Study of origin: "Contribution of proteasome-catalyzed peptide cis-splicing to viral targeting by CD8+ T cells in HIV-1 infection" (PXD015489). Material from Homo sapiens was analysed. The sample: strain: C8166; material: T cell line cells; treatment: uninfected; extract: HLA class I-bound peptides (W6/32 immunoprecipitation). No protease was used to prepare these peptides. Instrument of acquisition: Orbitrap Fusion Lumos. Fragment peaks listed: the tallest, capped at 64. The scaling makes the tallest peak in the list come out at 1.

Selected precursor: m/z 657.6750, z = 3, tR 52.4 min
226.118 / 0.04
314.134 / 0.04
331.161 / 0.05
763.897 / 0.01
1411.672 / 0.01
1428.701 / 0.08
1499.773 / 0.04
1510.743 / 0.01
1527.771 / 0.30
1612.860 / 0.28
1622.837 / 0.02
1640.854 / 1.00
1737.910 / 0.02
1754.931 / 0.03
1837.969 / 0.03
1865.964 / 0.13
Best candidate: [-17.0265]-QEHTYRVVRFEVIPQS
Estimated probability: 90%
Next best: -
PTMs: cyclisation to pyroglutamate on the N-terminus
Chemical formula: C89H135N25O26
Calculated monoisotopic mass: 1970.0010 Da
Error: +1.1 ppm
Intensity explained: 98%
Cleavages seen: 5 of 15
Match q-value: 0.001
Precursor neutral mass: 1970.003 Da
Stretches of unproven order: Q1-E11
Assigned peaks: y3 at 331.161 | b11 at 1428.701 | b12 at 1527.771 | b13 at 1640.854 | b14 at 1737.910 | b15 at 1865.964 | y3-NH3 at 314.134 | b11-NH3 at 1411.672 | b12-NH3 at 1510.743 | b13-H2O at 1622.837 | a12 at 1499.773 | a13 at 1612.860 | a15 at 1837.969 | int PQ at 226.118